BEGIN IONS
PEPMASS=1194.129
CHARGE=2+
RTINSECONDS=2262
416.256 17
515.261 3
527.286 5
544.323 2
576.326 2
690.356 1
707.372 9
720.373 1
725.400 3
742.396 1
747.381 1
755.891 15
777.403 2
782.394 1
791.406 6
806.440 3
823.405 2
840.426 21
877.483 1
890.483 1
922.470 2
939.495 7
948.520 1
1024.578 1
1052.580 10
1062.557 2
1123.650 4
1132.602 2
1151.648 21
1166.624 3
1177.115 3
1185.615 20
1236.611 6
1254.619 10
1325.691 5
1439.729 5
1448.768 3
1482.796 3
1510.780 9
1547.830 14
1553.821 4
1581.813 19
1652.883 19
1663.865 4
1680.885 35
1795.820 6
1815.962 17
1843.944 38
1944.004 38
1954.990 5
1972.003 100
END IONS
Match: RTEQPLDVLVC[Propionamide]NAAVYQPTAK (fairly high)
Modified residues: propionamide on C11 | Formula: C104H171N29O33S | Theoretical neutral mass: 2386.2315 Da | Matched intensity: 94% | Backbone bonds with an ion: 13 of 20 | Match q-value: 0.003
Assigned peaks:
416.256,y4
707.372,y6
806.440,y7
877.483,y8
948.520,y9
1062.557,y10
1236.611,y11
1448.768,y13
1547.830,y14
515.261,b4
725.400,b6
840.426,b7
939.495,b8
1052.580,b9
1151.648,b10
576.326,b10(2+)
1325.691,b11
1439.729,b12
720.373,b12(2+)
1510.780,b13
755.891,b13(2+)
1581.813,b14
791.406,b14(2+)
1680.885,b15
1843.944,b16
922.470,b16(2+)
1972.003,b17
527.286,y5-NH3
690.356,y6-NH3
823.405,b7-NH3
747.381,b13-NH3(2+)
1663.865,b15-NH3
1954.990,b17-NH3
1024.578,a9
1123.650,a10
1553.821,a14
1652.883,a15
1815.962,a16
1944.004,a17
1185.615,prec-NH3(2+)

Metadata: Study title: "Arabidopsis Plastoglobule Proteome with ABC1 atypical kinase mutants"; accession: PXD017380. In terms of species, the sample is from Arabidopsis thaliana. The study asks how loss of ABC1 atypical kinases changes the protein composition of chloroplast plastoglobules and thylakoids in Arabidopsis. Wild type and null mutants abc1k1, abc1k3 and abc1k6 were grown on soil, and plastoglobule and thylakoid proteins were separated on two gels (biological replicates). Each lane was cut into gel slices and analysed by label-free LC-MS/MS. Recorded for this sample: strain: Col-0; time: 2.5 weeks growth; medium: soil, 16 hour photoperiod. The proteins underwent trypsin digestion. Measurements were performed with Q Exactive as the instrument.